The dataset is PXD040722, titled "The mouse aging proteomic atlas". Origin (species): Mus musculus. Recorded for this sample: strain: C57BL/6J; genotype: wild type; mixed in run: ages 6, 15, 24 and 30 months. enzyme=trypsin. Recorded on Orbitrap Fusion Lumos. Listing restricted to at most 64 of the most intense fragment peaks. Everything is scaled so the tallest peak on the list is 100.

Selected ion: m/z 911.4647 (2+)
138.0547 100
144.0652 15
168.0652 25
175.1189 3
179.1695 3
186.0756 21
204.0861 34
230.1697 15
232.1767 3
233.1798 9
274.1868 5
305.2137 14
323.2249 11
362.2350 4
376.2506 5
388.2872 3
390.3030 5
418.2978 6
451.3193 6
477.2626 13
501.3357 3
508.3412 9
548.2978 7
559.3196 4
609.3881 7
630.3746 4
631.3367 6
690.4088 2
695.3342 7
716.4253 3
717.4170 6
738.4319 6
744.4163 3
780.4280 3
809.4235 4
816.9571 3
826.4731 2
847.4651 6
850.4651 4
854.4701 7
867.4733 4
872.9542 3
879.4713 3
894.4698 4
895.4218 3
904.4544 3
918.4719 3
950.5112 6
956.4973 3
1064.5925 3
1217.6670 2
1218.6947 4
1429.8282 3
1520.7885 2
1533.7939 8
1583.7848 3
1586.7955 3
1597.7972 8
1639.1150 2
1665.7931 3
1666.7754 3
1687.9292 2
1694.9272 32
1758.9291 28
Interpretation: [TMTpro]-GDAM[Oxidation]IM[Oxidation]EETGK[TMTpro] (confidence 0.90)
Mods: a TMTpro tag on the N-terminus, oxidation on M4, oxidation on M6 and a TMTpro tag on K11 | Bond coverage: 9 of 10 | From protein: Proliferation-associated protein 2G4 (Pa2g4, P50580) | Precursor neutral mass: 1820.915 Da | Stretches of unproven order: I5-M6
Interpreted peaks: 451.3193 is y1 | 508.3412 is y2 | 609.3881 is y3 | 738.4319 is y4 | 867.4733 is y5 | 362.2350 is b1 | 477.2626 is b2 | 548.2978 is b3 | 695.3342 is b4 | 950.5112 is y6-CH4SO | 631.3367 is b4-CH4SO | 744.4163 is b5-CH4SO | 305.2137 is whole tag